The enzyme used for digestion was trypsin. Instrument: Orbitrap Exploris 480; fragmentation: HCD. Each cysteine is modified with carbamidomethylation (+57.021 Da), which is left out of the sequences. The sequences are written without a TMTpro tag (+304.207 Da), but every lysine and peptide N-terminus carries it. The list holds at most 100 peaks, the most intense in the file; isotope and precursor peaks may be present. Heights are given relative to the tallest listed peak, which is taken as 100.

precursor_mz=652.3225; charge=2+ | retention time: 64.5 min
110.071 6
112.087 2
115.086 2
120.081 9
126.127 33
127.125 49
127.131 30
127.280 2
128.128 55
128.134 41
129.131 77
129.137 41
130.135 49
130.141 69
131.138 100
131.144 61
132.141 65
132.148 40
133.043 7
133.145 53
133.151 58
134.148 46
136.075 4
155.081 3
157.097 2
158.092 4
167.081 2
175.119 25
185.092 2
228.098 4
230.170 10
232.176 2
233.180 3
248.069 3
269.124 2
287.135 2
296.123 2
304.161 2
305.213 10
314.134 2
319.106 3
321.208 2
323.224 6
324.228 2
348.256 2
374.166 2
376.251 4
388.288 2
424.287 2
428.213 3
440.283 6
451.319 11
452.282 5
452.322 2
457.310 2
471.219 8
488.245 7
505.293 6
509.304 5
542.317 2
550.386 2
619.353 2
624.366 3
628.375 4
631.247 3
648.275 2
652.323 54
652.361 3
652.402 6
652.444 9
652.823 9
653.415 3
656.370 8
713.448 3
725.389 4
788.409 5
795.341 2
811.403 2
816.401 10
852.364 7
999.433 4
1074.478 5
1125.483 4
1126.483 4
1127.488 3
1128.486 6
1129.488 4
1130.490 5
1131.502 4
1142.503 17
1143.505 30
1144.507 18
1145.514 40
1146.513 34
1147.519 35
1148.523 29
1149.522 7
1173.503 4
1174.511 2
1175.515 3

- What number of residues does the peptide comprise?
  8 amino acid residues.

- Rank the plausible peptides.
  FGFCPSER
Match confidence: high

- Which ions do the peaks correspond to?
  112.087 [Imm-R-NH3] | 120.081 [Imm-F] | 126.127 [reporter ion] | 127.125 [reporter ion] | 127.131 [reporter ion] | 128.128 [reporter ion] | 128.134 [reporter ion] | 129.131 [reporter ion] | 129.137 [reporter ion] | 130.135 [reporter ion] | 130.141 [reporter ion] | 131.138 [reporter ion] | 131.144 [reporter ion] | 132.141 [reporter ion] | 132.148 [reporter ion] | 133.043 [Imm-C(cam)] | 133.145 [reporter ion] | 133.151 [reporter ion] | 134.148 [reporter ion] | 158.092 [y1-NH3] | 175.119 [y1] | 287.135 [y2-NH3] | 296.123 [int PSE-H2O] | 304.161 [y2] | 305.213 [whole tag] | 314.134 [int PSE] | 374.166 [y3-NH3] | 424.287 [a1] | 452.282 [b1] | 471.219 [y4-NH3] | 488.245 [y4] | 509.304 [b2] | 628.375 [a3] | 631.247 [y5-NH3] | 648.275 [y5] | 652.323 [prec++] | 656.370 [b3] | 788.409 [a4] | 795.341 [y6] | 816.401 [b4] | 852.364 [y7]

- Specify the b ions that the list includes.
  b1, b2, b3 and b4.

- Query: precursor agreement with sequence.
  With a calculated m/z of 652.3249, the error comes to -3.6 ppm.

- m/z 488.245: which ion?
  The peak at m/z 488.245 is y4: the last 4 residues (PSER), charge 1+.